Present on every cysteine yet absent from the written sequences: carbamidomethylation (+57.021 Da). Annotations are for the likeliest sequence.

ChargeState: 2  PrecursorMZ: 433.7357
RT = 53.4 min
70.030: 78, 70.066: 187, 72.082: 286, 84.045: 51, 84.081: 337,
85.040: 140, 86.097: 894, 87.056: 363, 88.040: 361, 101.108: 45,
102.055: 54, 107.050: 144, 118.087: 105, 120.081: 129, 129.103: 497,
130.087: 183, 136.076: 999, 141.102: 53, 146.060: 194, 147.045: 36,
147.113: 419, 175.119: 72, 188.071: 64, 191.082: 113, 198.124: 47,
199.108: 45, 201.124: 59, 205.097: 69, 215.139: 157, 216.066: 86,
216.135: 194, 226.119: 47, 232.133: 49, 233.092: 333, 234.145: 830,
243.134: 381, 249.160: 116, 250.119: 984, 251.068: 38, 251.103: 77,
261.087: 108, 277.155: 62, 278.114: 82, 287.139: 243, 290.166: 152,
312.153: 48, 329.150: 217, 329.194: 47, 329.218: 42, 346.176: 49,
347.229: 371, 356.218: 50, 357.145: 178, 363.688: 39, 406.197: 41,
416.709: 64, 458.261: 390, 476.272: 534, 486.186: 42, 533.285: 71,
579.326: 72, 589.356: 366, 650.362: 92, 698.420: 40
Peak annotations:
m/z 147.113: y1 +K
m/z 234.145: y2 +S
m/z 347.229: y3 +L
m/z 476.272: y4 +E
m/z 589.356: y5 +I
m/z 278.114: b2 +NY
m/z 129.103: y1-H2O
m/z 130.087: y1-NH3
m/z 216.135: y2-H2O
m/z 329.218: y3-H2O
m/z 458.261: y4-H2O
m/z 261.087: b2-NH3
m/z 87.056: a1
m/z 250.119: a2
m/z 201.124: int(LS)
m/z 215.139: int(IE-CO)
m/z 243.134: int(IE)
m/z 249.160: int(YI-CO)
m/z 277.155: int(YI)
m/z 356.218: int(IEL)
m/z 406.197: int(YIE)
m/z 84.045: immonium E-H2O
m/z 84.081: immonium K-NH3
m/z 86.097: immonium L/I
m/z 101.108: immonium K
m/z 102.055: immonium E
m/z 136.076: immonium Y
Proposed sequence: NYIELSK (firm, 99%)
Mods: none
Molecular formula: C39H63N9O13
Monoisotopic mass: 865.4545 Da
Cleavages seen: 5 of 6
Precursor neutral mass: 865.457 Da

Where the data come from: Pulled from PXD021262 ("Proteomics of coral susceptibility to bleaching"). Sample details: organism: Montipora capitata; material: coral tissue and skeletal matrix. Proteins were cut into peptides with trypsin. The instrument in this experiment was Q Exactive; ions were fragmented by HCD.